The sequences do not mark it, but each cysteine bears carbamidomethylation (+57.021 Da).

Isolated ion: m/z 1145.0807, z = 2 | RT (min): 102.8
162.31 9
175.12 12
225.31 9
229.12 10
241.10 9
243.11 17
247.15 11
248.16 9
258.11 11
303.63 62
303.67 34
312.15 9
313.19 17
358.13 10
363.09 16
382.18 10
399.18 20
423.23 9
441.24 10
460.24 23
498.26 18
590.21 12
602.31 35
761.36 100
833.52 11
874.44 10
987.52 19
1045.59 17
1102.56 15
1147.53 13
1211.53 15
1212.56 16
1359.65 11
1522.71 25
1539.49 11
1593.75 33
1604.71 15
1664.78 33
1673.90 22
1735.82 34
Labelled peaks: nothing assigned
Proposed sequence: no reliable match

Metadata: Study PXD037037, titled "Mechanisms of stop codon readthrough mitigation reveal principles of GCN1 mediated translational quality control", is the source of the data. Species listed for the study: Caenorhabditis elegans and Homo sapiens. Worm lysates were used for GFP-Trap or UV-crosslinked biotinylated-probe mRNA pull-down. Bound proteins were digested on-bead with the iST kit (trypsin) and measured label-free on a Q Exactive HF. Digestion enzyme: trypsin. Which instrument and fragmentation? Q Exactive HF and HCD.